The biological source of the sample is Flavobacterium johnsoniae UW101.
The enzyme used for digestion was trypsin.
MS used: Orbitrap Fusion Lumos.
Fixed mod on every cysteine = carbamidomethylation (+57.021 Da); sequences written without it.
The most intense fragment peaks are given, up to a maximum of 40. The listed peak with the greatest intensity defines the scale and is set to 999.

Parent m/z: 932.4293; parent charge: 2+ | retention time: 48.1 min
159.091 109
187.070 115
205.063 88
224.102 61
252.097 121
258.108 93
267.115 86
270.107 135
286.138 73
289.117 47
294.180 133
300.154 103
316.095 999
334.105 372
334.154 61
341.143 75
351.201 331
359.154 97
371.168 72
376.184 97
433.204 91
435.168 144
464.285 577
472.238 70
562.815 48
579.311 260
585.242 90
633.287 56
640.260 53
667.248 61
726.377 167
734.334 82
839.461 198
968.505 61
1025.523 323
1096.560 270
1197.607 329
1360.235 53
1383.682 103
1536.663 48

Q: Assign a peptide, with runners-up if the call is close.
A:
#1 EGM(+15.99)FWTAGELFDLGFK (99%)

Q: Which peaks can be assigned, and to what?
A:
b3-H2O: 316.095
y4: 464.285
b3: 334.105
y3: 351.201
y11: 1197.607
y9: 1025.523
y10: 1096.560
y5: 579.311
y7: 839.461
y6: 726.377
b3-CH4SO: 270.107
y2: 294.180
b2: 187.070
Imm-W: 159.091
internal GEL: 300.154
y12: 1383.682
internal TAGE: 359.154
internal LFD: 376.184
internal AGE: 258.108
internal FDLG: 433.204
internal GM(+15.99): 205.063
internal DLG: 286.138
internal FW: 334.154
b5: 667.248
y8: 968.505